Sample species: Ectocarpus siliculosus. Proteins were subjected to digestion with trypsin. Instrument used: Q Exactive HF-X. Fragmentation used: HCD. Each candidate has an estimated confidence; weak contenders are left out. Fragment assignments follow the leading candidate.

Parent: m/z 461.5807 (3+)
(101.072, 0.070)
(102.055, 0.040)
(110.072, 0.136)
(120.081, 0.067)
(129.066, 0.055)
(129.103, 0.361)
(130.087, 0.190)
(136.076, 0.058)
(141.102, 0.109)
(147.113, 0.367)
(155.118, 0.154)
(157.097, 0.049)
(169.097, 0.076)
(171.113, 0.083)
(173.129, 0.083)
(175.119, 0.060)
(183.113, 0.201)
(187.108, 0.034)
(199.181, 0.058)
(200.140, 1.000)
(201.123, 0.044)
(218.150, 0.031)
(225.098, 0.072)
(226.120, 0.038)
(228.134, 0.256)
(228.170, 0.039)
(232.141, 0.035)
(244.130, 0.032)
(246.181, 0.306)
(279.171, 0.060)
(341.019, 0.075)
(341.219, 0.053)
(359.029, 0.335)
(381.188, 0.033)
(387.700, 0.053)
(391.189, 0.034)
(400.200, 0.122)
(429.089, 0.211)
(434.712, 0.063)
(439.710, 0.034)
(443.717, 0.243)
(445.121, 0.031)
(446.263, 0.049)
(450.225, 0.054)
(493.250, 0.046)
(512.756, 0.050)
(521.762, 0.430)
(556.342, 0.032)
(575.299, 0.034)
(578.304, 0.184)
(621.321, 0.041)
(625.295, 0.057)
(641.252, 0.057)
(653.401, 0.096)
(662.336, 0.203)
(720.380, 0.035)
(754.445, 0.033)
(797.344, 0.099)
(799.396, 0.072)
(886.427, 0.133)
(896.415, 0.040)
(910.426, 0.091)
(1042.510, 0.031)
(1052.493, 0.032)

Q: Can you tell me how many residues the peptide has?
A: 13 residues in total.

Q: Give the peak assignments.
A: imm E 102.06 | imm H 110.07 | y(1)-H2O 129.10 | y(1)-NH3 130.09 | y(1) 147.11 | int GV 157.10 | int VS-H2O 169.10 | int IG 171.11 | int VS 187.11 | a(2) 200.14 | int SH 225.10 | int GVS-H2O 226.12 | b(2) 228.13 | y(2)-H2O 228.17 | int GVS 244.13 | y(2) 246.18 | b(3) 341.22 | int GVSH 381.19 | y(7)^2 400.20 | y(8)-H2O^2 434.71 | y(8)^2 443.72 | y(4) 446.26 | y(9)^2 493.25 | y(10)-H2O^2 512.76 | y(10)^2 521.76 | y(5) 575.30 | y(11)^2 578.30 | y(6) 662.34 | y(7) 799.40 | y(8) 886.43 | y(10) 1042.51

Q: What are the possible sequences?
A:
1) NLIGVSHSEAEVK	very strong, 99%